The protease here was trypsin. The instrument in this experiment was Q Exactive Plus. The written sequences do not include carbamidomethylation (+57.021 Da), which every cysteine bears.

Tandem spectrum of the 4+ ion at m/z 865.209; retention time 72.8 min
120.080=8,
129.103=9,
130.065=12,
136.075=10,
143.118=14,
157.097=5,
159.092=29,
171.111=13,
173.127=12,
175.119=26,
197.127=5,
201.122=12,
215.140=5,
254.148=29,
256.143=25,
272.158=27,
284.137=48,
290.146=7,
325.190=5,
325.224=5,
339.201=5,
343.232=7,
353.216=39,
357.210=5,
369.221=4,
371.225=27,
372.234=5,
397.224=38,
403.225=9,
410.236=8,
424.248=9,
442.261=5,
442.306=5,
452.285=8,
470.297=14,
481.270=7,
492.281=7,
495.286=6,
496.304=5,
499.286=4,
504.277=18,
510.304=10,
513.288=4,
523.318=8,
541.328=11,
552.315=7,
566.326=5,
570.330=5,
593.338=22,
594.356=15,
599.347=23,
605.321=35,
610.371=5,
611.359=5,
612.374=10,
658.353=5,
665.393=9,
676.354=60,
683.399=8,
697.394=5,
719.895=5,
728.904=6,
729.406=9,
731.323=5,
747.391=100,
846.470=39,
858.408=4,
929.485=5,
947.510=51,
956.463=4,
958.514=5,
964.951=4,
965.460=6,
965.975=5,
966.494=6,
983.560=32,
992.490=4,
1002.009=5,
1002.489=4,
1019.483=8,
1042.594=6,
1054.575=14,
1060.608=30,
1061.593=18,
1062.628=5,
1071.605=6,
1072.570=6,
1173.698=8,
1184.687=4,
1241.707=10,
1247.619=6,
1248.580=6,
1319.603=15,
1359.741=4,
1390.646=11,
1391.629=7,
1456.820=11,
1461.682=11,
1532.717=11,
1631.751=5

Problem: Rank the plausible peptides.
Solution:
  GITVVAAAGNEGPGAHTVDNVAPWLLTVAATTLDR [firm, 99%]

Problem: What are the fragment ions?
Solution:
143.118 a2
159.092 imm W
171.111 b2
173.127 internal-TV-CO
175.119 y1
197.127 internal-IT-H2O
201.122 internal-TV
215.140 internal-IT
254.148 b3-H2O
256.143 internal-PW-CO
272.158 b3
284.137 internal-PW
290.146 y2
343.232 a4
353.216 b4-H2O
371.225 b4
403.225 y3
452.285 b5-H2O
470.297 b5
504.277 y4
510.304 internal-PWLL
523.318 b6-H2O
541.328 b6
594.356 b7-H2O
605.321 y5
612.374 b7
658.353 y6-H2O
665.393 b8-H2O
676.354 y6
683.399 b8
719.895 y13-H2O++
728.904 y13++
729.406 y13++ iso1
747.391 y7
846.470 y8
929.485 y9-H2O
947.510 y9
965.975 b21++
966.494 b11-NH3
992.490 b22-H2O++
1042.594 y10-H2O
1060.608 y10
1173.698 y11
1247.619 b15-H2O
1359.741 y12
1456.820 y13

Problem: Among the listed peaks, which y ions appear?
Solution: y1, y2, y3, y4, y5, y6, y7, y8, y9, y10, y11, y12 and y13.

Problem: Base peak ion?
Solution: You are looking at y7 at m/z 747.391, which corresponds to the last 7 residues (AATTLDR), charge 1+.